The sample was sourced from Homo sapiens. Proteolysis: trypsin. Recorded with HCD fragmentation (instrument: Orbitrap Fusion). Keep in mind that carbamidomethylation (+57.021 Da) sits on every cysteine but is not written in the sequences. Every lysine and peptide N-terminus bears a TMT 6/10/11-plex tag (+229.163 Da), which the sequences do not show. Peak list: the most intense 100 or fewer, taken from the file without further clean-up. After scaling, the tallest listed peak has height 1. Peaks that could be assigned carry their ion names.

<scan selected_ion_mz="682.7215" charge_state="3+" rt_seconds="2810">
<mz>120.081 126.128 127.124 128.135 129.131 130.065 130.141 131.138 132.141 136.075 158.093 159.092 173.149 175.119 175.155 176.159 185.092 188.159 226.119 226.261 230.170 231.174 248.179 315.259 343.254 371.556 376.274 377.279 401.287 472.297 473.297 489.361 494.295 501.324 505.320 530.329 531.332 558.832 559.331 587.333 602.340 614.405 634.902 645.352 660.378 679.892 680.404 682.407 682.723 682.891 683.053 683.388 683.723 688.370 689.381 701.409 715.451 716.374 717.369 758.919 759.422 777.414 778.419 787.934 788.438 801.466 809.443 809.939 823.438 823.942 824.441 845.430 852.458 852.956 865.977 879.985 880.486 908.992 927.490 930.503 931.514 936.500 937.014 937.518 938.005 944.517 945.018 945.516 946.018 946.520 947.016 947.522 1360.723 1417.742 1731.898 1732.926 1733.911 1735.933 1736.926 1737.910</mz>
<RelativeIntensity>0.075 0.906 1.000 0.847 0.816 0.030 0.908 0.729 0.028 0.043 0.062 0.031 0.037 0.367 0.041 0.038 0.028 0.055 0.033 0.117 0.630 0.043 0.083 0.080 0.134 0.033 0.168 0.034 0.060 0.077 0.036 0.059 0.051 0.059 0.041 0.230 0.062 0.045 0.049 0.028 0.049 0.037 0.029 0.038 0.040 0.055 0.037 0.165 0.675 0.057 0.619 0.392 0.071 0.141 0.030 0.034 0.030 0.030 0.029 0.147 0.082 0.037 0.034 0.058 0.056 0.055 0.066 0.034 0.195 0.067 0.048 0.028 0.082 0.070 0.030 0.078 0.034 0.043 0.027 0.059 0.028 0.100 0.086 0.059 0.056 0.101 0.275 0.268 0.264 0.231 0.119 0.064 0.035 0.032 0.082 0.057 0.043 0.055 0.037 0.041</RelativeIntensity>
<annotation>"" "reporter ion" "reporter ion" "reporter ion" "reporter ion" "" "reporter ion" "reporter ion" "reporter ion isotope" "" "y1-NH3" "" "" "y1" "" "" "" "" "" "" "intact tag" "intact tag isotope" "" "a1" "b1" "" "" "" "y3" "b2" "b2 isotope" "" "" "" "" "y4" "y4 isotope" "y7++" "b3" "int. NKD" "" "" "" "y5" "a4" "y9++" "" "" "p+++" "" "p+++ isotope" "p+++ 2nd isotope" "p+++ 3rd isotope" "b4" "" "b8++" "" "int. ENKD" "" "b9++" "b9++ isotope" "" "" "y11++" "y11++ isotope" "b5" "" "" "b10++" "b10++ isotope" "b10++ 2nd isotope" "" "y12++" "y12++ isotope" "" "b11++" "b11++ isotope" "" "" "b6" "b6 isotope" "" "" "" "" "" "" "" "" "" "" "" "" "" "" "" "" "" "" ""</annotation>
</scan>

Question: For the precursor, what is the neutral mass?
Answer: Computed: 2045.143 Da. Method: (m/z − 1.00728) × 3.

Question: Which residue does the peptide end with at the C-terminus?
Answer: R (arginine).

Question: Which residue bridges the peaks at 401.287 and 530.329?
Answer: Measured gap 129.042 versus residue mass 129.043: a match to glutamate (E).

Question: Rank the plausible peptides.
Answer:
- LESELENKDEILR (99%)

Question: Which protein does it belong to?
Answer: Coiled-coil domain-containing protein 18 (CCDC18, Q5T9S5), residues 343 to 355.

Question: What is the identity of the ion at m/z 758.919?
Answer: The peak at m/z 758.919 is assigned to b9++, which represents the first 9 residues (LESELENKD), charge 2+.